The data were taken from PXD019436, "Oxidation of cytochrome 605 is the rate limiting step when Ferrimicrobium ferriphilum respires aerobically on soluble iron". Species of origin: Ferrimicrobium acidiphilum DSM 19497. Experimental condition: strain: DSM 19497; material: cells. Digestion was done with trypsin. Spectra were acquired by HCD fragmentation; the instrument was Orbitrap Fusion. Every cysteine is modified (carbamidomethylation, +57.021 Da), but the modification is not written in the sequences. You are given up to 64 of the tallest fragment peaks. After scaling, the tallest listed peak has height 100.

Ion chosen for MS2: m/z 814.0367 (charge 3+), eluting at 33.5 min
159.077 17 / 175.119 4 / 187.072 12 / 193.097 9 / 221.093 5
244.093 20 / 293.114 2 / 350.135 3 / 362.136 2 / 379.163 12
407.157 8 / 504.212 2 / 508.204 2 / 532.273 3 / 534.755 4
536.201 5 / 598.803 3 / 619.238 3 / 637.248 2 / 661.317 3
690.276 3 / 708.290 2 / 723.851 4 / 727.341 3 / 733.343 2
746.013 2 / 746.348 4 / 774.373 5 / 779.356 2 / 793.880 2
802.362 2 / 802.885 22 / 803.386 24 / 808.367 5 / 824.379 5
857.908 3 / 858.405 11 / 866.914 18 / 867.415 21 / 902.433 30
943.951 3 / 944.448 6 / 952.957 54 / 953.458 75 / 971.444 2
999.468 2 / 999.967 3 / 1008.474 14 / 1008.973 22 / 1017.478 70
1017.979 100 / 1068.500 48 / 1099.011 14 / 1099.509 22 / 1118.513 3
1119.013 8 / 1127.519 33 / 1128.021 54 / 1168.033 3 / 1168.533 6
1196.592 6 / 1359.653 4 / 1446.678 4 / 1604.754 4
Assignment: DAGYQ(+0.98)TAQGTSYKPFYEELDR
Assignment confidence: very high
Could also be: none
Calculated monoisotopic mass: 2439.0866 Da | Error: +0.7 ppm | Share of listed intensity explained: 95% | Backbone bonds with an ion: 17 of 20 | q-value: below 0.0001 | Residues whose order the peaks leave open: D1-A2, E18-D20
Fragment assignments: 159.077 a2 | 175.119 y1 | 187.072 b2 | 193.097 internal-GY-CO | 221.093 internal-GY | 244.093 b3 | 293.114 internal-YQ(+0.98) | 350.135 internal-GYQ(+0.98) | 379.163 a4 | 407.157 b4 | 508.204 a5 | 532.273 y4 | 534.755 y8(2+) | 536.201 b5 | 598.803 y9(2+) | 619.238 b6-H2O | 637.248 b6 | 661.317 y5 | 690.276 b7-H2O | 708.290 b7 | 723.851 y11(2+) | 774.373 y12(2+) | 793.880 y13-H2O(2+) | 802.885 y13(2+) | 803.386 y13(2+) M+1 | 808.367 precursor-NH3(3+) | 824.379 y6 | 857.908 y14-H2O(2+) | 858.405 y14-NH3(2+) | 866.914 y14(2+) | 867.415 y14(2+) M+1 | 902.433 y15(2+) | 943.951 y16-H2O(2+) | 944.448 y16-NH3(2+) | 952.957 y16(2+) | 953.458 y16(2+) M+1 | 971.444 y7 | 1008.474 y17-H2O(2+) | 1008.973 y17-NH3(2+) | 1017.478 y17(2+) | 1017.979 y17(2+) M+1 | 1068.500 y8 | 1099.011 y18(2+) | 1099.509 y18(2+) M+1 | 1118.513 y19-H2O(2+) | 1119.013 y19-NH3(2+) | 1127.519 y19(2+) | 1128.021 y19(2+) M+1 | 1196.592 y9 | 1359.653 y10 | 1604.754 y13